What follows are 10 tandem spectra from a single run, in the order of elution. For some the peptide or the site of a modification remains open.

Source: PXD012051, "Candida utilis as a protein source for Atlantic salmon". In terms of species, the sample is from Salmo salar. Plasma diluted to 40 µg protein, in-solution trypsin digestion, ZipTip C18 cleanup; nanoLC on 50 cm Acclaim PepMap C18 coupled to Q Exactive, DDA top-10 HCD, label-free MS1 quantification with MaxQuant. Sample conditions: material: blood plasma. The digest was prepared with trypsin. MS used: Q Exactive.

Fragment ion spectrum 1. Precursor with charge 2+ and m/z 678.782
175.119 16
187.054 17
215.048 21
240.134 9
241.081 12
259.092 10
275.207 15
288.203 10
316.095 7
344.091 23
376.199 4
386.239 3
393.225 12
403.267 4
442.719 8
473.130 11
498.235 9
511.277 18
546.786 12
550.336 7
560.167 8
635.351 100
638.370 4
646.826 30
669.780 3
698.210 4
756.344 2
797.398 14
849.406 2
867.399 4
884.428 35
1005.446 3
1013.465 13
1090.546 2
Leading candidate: C[Pyro-carbamidomethyl]AEESC[Carbamidomethyl]SFQKK
Certainty: 75%
Alternatives: other [25%]
Precursor neutral mass: 1355.549 Da
Peak annotations: 275.207 y2, 403.267 y3, 550.336 y4, 797.398 y6, 884.428 y7, 442.719 y7^2+, 1013.465 y8, 215.048 b2, 344.091 b3, 473.130 b4, 560.167 b5, 386.239 y3-NH3, 867.399 y7-NH3, 498.235 y8-H2O^2+, 187.054 a2, 316.095 a3, 669.780 parent-H2O^2+, 241.081 int. EE-H2O, 259.092 int. EE

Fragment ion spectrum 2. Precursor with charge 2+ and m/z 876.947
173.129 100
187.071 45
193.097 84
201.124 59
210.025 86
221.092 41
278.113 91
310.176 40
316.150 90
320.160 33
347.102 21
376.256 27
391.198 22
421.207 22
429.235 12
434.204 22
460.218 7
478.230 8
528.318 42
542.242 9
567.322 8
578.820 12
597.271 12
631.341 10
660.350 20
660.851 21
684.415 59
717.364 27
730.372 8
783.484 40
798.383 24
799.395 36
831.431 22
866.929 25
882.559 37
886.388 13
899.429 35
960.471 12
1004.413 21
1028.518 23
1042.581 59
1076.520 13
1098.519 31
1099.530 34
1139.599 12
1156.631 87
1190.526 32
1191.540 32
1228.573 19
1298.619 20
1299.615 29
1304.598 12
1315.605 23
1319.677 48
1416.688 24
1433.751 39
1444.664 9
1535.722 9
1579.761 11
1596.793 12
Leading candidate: [Carbamyl]-LYNYNC[Carbamidomethyl]VVRPAAAAK
Certainty: 85%
Alternatives: other [15%]
Matched intensity: 37% | Taxon: Salmo salar | Precursor neutral mass: 1751.879 Da
Peak annotations: 528.318 y6, 684.415 y7, 783.484 y8, 882.559 y9, 1042.581 y10, 1156.631 y11, 578.820 y11^2+, 1319.677 y12, 660.350 y12^2+, 1433.751 y13, 717.364 y13^2+, 1596.793 y14, 320.160 b2, 434.204 b3, 597.271 b4, 1535.722 b13, 201.124 y2-NH3, 1139.599 y11-NH3, 1416.688 y13-NH3, 1579.761 y14-NH3, 1304.598 b10-H2O, 660.851 y12^2+ isotope

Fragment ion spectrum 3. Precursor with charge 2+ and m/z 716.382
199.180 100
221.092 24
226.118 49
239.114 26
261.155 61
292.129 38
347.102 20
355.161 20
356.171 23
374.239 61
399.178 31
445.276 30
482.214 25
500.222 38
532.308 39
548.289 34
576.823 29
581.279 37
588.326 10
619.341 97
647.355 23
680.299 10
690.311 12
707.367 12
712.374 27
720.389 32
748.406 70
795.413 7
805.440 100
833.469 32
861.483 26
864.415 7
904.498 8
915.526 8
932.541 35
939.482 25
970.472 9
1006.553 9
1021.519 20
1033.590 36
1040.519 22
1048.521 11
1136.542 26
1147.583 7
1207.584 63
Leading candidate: [Carbamyl]-FAHTVITSSALNK
Certainty: 85%
Alternatives: other [15%]
Matched intensity: 47% | Precursor neutral mass: 1430.749 Da
Peak annotations: 261.155 y2, 374.239 y3, 445.276 y4, 532.308 y5, 619.341 y6, 720.389 y7, 833.469 y8, 932.541 y9, 1033.590 y10, 399.178 b3, 500.222 b4, 712.374 b6, 576.823 y11-H2O^2+, 482.214 b4-H2O, 581.279 b5-H2O, 795.413 b7-H2O, 1040.519 b10-H2O, 707.367 parent-H2O^2+, 239.114 int. HT

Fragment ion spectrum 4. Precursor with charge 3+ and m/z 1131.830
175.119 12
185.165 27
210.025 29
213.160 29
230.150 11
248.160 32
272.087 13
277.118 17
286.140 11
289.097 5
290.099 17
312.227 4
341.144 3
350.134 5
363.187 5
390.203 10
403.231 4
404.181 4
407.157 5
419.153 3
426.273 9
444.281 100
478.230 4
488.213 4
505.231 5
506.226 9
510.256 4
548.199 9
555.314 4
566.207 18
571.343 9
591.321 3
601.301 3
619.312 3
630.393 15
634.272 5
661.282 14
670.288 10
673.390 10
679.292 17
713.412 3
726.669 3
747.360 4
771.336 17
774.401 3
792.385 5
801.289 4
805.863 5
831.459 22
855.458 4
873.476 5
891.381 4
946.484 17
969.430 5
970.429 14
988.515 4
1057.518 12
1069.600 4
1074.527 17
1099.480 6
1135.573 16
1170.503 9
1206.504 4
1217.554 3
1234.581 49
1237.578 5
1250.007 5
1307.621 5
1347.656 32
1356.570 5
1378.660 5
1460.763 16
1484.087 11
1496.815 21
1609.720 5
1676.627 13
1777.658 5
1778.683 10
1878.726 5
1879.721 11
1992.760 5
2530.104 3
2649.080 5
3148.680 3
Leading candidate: LVVNPDQTDEDNDGVGDAC[Carbamidomethyl]AGDFDQDKVIDR picked at isotope +1
Certainty: 65%
Alternatives: LVVNPDQTDEDN[Deamidated]DGVGDAC[Carbamidomethyl]AGDFDQDKVIDR [25%]; other [10%]
Deamidation and a 13C precursor both add about 1 Da.
Taxon: Salmo salar | Precursor neutral mass: 3392.468 Da (M+1 peak)
Peak annotations (best match): 175.119 y1, 403.231 y3, 630.393 y5, 873.476 y7, 988.515 y8, 1135.573 y9, 1307.621 y11, 1378.660 y12, 1609.720 y14, 891.381 y16^2+, 969.430 y18^2+, 1484.087 y27^2+, 213.160 b2, 312.227 b3, 426.273 b4, 855.458 y7-H2O, 185.165 a2

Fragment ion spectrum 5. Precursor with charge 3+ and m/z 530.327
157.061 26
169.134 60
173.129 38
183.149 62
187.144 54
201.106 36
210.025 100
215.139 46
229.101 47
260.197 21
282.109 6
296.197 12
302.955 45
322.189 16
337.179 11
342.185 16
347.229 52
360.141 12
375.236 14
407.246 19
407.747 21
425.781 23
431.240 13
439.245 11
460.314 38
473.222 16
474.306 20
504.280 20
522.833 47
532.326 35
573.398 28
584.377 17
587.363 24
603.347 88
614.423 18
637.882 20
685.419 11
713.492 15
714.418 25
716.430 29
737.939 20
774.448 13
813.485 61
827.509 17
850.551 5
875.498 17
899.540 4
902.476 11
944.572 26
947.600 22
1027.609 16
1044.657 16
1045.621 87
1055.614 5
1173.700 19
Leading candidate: LTVTKTEELIISLK picked at isotope +1
Certainty: 99%
Alternatives: n/a
Matched intensity: 32% | Taxon: Salmo salar | Precursor neutral mass: 1587.959 Da (M+1 peak)
Peak annotations: 260.197 y2, 347.229 y3, 460.314 y4, 573.398 y5, 944.572 y8, 1045.621 y9, 1173.700 y10, 587.363 y10^2+, 637.882 y11^2+, 737.939 y13^2+, 215.139 b2, 902.476 b8, 1027.609 y9-H2O, 296.197 b3-H2O, 187.144 a2, 360.141 int. TEE, 473.222 int. TEEL

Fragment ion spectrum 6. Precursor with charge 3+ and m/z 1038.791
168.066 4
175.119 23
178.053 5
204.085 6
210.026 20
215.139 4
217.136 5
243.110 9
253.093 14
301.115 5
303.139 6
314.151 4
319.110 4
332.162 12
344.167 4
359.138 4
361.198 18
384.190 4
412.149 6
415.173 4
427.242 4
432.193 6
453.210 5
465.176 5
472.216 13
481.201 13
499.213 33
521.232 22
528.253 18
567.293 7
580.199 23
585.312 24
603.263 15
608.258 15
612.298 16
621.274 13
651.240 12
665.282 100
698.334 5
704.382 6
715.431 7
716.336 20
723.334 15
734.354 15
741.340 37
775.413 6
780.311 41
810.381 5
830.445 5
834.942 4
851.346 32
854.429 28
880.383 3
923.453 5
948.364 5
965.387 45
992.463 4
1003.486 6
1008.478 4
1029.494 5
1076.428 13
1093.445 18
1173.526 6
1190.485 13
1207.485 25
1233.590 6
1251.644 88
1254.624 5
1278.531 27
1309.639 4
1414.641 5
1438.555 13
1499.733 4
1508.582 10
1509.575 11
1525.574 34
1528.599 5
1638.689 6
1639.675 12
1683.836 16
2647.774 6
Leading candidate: MGTSMLLPTAGGDLEISC[Carbamidomethyl]ANQNADGSC[Carbamidomethyl]WR picked at isotope +2
Certainty: 99%
Alternatives: n/a
Matched intensity: 53% | Taxon: Salmo salar | Precursor neutral mass: 3113.351 Da (M+2 peak)
Peak annotations: 175.119 y1, 361.198 y2, 521.232 y3, 608.258 y4, 665.282 y5, 780.311 y6, 851.346 y7, 965.387 y8, 1093.445 y9, 1207.485 y10, 1278.531 y11, 1438.555 y12, 1525.574 y13, 1638.689 y14, 621.274 b6, 734.354 b7, 1003.486 b10, 344.167 y2-NH3, 948.364 y8-NH3, 1076.428 y9-NH3, 1508.582 y13-NH3, 359.138 b4-H2O, 603.263 b6-H2O, 716.336 b7-H2O, 243.110 int. NQ, 301.115 int. NAD, 314.151 int. SML-H2O, 332.162 int. SML, 384.190 int. PTAGG, 432.193 int. ISC[Carbamidomethyl]A, 499.213 int. PTAGGD, 1509.575 y13-NH3 isotope

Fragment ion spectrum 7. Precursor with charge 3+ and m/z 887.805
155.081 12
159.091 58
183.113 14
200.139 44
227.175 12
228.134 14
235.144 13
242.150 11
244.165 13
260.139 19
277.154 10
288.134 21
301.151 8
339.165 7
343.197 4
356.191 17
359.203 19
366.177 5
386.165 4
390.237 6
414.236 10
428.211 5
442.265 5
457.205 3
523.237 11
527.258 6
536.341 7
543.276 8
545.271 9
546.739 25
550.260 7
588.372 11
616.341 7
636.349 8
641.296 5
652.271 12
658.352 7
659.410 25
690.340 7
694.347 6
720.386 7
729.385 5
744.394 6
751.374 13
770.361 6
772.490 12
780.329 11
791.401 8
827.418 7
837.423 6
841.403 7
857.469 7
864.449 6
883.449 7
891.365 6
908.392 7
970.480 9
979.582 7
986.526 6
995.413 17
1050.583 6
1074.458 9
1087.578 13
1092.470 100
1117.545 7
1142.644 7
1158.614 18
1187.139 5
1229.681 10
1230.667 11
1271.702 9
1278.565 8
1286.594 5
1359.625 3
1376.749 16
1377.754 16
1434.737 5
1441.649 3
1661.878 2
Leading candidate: TWKELANGVDAVFSYSDKIYIIK picked at isotope +1
Certainty: 90%
Alternatives: n/a
Matched intensity: 28% | Taxon: Salmo salar | Precursor neutral mass: 2660.393 Da (M+1 peak)
Peak annotations: 536.341 y4, 979.582 y8, 1142.644 y9, 1229.681 y10, 1376.749 y11, 1661.878 y14, 1187.139 y21^2+, 288.134 b2, 545.271 b4, 658.352 b5, 729.385 b6, 841.403 b15^2+, 527.258 b4-H2O, 356.191 b6-H2O^2+, 751.374 b14-NH3^2+, 260.139 a2, 386.165 int. NGVD, 390.237 int. IYI, 428.211 int. ELAN, 442.265 int. KELA, 159.091 W immonium, 1377.754 y11 isotope

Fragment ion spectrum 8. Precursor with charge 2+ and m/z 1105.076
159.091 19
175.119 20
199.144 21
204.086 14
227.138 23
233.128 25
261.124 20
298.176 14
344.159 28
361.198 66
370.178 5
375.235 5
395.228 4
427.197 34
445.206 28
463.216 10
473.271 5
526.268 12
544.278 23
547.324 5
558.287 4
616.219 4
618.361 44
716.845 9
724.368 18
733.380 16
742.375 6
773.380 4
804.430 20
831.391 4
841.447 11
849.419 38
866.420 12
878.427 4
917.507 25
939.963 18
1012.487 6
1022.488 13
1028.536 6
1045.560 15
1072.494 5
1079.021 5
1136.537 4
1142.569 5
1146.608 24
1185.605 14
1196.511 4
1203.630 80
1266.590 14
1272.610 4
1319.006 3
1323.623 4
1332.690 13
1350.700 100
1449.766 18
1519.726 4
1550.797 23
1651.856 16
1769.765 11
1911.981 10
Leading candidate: [Delta:H(2)C(2)]-SLAPYTTVFGTQLADATATVR
Certainty: 80%
Alternatives: other [20%]
Precursor neutral mass: 2208.137 Da
Peak annotations: 175.119 y1, 375.235 y3, 547.324 y5, 618.361 y6, 733.380 y7, 804.430 y8, 917.507 y9, 1045.560 y10, 1146.608 y11, 1203.630 y12, 1350.700 y13, 1449.766 y14, 1550.797 y15, 1651.856 y16, 1911.981 y18, 227.138 b2, 298.176 b3, 395.228 b4, 558.287 b5, 1028.536 y10-NH3, 1185.605 y12-H2O, 1332.690 y13-H2O, 742.375 b7-H2O, 841.447 b8-H2O, 199.144 a2, 233.128 int. PY-CO, 261.124 int. PY, 463.216 int. PYTT

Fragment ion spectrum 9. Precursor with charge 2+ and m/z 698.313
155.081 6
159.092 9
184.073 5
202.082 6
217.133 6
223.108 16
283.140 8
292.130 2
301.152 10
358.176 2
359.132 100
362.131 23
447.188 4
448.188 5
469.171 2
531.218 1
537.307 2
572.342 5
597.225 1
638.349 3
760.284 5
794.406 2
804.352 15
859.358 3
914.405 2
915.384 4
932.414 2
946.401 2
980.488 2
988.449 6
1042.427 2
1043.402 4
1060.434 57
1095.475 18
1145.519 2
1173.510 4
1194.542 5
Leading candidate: NSVYQPFSDIFG and a sodium ion in place of a proton (+21.982 Da), position not fixed by the fragments
Certainty: 90%
Alternatives: n/a
Precursor neutral mass: 1394.611 Da
Peak annotations: 223.108 y2, 804.352 y7, 932.414 y8, 1095.475 y9, 1194.542 y10, 202.082 b2, 301.152 b3, 1060.434 b9, 1173.510 b10, 914.405 y8-H2O, 915.384 y8-NH3, 184.073 b2-H2O, 283.140 b3-H2O, 447.188 b4-NH3, 1042.427 b9-H2O, 1043.402 b9-NH3, 1145.519 a10, 292.130 int. YQ, 469.171 int. PFSD[Cation:Na]

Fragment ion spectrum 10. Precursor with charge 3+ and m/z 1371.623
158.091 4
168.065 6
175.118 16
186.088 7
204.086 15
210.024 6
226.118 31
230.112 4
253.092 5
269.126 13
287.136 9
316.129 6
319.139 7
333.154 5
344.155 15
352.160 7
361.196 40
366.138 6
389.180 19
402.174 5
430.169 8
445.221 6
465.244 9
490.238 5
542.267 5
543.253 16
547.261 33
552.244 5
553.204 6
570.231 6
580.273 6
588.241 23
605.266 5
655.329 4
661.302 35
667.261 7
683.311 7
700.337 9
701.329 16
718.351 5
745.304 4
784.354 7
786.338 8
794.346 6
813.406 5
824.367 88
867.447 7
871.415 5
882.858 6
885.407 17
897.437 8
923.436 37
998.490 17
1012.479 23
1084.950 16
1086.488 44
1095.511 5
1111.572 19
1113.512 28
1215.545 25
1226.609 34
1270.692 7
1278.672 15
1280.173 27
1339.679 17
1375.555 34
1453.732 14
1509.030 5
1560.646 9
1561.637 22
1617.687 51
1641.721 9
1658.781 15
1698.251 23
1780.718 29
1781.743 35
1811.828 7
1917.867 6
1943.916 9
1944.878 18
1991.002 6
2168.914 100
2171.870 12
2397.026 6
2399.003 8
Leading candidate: GTQGFNILTGEFVDHVLDPQYYGGQC[Carbamidomethyl]EYVYNGEWR picked at isotope +1
Certainty: 98%
Alternatives: n/a
Matched intensity: 62% | Taxon: Salmo salar | Precursor neutral mass: 4111.847 Da (M+1 peak)
Peak annotations: 175.118 y1, 361.196 y2, 490.238 y3, 547.261 y4, 661.302 y5, 824.367 y6, 923.436 y7, 1086.488 y8, 1215.545 y9, 1375.555 y10, 1560.646 y12, 1617.687 y13, 1780.718 y14, 2168.914 y17, 1084.950 y17^2+, 2397.026 y19, 287.136 b3, 344.155 b4, 605.266 b6, 718.351 b7, 1943.916 b18, 1811.828 b32^2+, 158.091 y1-NH3, 269.126 b3-H2O, 588.241 b6-NH3, 700.337 b7-H2O, 701.329 b7-NH3, 1012.479 b19-NH3^2+, 186.088 int. QG, 226.118 int. PQ, 230.112 int. TQ, 253.092 int. DH, 316.129 int. EW, 319.139 int. GFN, 333.154 int. QGF, 352.160 int. VDH, 389.180 int. PQY, 465.244 int. DHVL, 552.244 int. PQYY, 1561.637 y12 isotope